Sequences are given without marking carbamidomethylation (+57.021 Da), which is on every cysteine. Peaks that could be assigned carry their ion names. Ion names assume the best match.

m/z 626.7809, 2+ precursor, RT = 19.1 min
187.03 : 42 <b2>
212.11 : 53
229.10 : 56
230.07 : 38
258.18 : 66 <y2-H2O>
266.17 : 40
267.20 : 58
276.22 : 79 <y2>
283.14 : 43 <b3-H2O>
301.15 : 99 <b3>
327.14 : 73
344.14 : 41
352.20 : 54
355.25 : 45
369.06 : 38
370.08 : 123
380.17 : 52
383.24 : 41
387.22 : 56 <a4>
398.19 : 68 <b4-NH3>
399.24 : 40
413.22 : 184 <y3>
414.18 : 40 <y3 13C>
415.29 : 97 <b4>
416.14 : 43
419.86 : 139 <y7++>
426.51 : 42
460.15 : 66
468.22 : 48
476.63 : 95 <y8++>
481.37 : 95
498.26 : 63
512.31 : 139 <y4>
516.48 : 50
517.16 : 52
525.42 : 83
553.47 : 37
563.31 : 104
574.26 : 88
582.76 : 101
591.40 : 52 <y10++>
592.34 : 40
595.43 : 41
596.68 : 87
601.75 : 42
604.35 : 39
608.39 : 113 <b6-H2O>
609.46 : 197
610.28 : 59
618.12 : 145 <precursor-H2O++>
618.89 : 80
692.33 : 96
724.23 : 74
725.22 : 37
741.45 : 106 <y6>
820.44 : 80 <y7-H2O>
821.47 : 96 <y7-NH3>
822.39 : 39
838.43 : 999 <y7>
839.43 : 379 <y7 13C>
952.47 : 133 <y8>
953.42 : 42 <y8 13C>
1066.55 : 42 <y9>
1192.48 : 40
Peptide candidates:
1) ADNNPNDVHEK - very strong, 99%
Mods: none
Molecular formula: C50H77N17O21
Monoisotopic mass: 1251.5480 Da
Backbone bonds with an ion: 8 of 10
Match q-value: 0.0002
Neutral mass: 1251.547 Da
Order not fixed by the main ion series: N6-D7, E10-K11

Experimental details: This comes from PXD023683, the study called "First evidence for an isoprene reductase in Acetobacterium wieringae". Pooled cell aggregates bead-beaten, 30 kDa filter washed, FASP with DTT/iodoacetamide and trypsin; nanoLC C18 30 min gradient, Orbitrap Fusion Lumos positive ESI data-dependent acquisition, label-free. Recorded for this sample: organism: enrichment culture (Acetobacterium wieringae and Comamonas sp.); material: cells; medium: H2/bicarbonate minimal medium; treatment: isoprene; time: 10 days. The protease here was trypsin. The instrument in this experiment was Orbitrap Fusion Lumos; ions were fragmented by HCD. Fragment m/z values are accurate only to about 0.5.